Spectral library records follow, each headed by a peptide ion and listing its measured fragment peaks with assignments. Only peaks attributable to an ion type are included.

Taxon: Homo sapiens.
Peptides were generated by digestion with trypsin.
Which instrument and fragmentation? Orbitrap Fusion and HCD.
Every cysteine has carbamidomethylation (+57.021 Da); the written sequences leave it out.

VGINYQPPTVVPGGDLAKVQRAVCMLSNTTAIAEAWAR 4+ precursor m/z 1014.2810
1443.728 [999][y27++] 494.295 [519][int(PPTVV)] 1127.256 [514][y32+++] 395.227 [325][int(PPTV)] 136.075 [274][Y immonium]
285.154 [228][int(GIN)] 1493.253 [211][y28++] 298.173 [197][int(PTV)] 228.133 [182][int(IN)] 988.508 [175][y9]
296.159 [174][int(PPT)] 129.102 [173][a2] 703.347 [169][y6] 250.117 [160][int(NY-CO)] 171.112 [160][int(GI)]
1435.225 [153][y27-NH3++] 175.118 [141][y1] 547.286 [139][b5] 406.169 [135][int(NYQ)] 658.319 [135][b6-NH3]
887.468 [135][y8] 384.222 [134][b4] 503.268 [130][y4] 816.428 [122][y7] 1280.663 [117][y23++]
1089.568 [115][y10] 278.113 [113][int(NY)] 675.336 [107][b6] 1095.584 [105][b21++] 1494.735 [103][b15]
632.309 [100][y5] 201.122 [98][int(TV)] 270.180 [94][b3] 280.165 [91][int(PTV-H2O)] 143.117 [85][int(GI-CO)]
199.107 [83][int(PT)] 1395.189 [81][y26++] 1094.887 [80][y31+++] 181.096 [79][int(PT-H2O)] 1290.630 [78][y12]
1641.877 [76][y31++] 200.139 [75][int(AK)]
Confidence in the match: 0.99